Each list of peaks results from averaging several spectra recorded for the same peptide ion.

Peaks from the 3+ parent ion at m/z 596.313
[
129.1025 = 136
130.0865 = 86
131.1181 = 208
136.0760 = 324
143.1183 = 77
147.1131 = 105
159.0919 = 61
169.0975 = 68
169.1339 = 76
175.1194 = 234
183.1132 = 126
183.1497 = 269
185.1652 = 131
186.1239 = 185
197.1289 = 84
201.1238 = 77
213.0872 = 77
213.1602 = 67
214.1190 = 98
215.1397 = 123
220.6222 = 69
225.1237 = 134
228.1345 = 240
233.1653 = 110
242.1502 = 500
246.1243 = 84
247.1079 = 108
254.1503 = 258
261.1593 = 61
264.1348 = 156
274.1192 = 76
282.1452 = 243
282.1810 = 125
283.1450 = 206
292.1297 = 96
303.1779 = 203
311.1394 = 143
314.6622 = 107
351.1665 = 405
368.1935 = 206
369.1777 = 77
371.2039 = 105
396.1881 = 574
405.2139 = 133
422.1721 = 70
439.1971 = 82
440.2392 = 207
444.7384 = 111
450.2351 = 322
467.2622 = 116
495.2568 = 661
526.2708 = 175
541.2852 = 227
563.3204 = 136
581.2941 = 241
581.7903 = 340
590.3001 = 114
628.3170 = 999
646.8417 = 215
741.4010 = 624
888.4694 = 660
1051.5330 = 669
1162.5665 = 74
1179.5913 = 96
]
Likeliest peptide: E[-18.0106]GLNVLQYFISTHGAR
Estimated probability: 99%
Runners-up: n/a
Modifications: cyclisation to pyroglutamate on E1; Molecular formula: C81H123N23O23; Intensity explained: 78%; Bond coverage: 12 of 15; Source protein: DNA-directed RNA polymerase subunit beta' (rpoC, P0A8T7); Order taken from the database: E1-L3, G14-A15
Fragment matches: 175.1194 = y1 +R, 303.1779 = y3 +GA, 440.2392 = y4 +H, 220.6222 = y4^2+, 541.2852 = y5 +T, 628.3170 = y6 +S, 314.6622 = y6^2+, 741.4010 = y7 +I, 371.2039 = y7^2+, 888.4694 = y8 +F, 444.7384 = y8^2+, 1051.5330 = y9 +Y, 526.2708 = y9^2+, 1179.5913 = y10 +Q, 590.3001 = y10^2+, 646.8417 = y11^2+ +L, 282.1452 = b3 +E[-18.0106]GL, 396.1881 = b4 +N, 495.2568 = b5 +V, 1162.5665 = y10-NH3, 581.2941 = y10-H2O^2+, 581.7903 = y10-NH3^2+, 264.1348 = b3-H2O, 254.1503 = a3, 368.1935 = a4, 467.2622 = a5, 183.1132 = internal-IS-H2O, 185.1652 = internal-VL-CO, 186.1239 = internal-NV-CO, 201.1238 = internal-IS, 213.1602 = internal-VL, 214.1190 = internal-NV, 228.1345 = internal-LN, 233.1653 = internal-FI-CO, 242.1502 = internal-LQ, 261.1593 = internal-FI, 283.1450 = internal-YF-CO, 292.1297 = internal-QY, 311.1394 = internal-YF, 405.2139 = internal-LQY, 439.1971 = internal-QYF, 136.0760 = immonium Y

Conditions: The origin of the sample is Escherichia coli. Fragmented by HCD.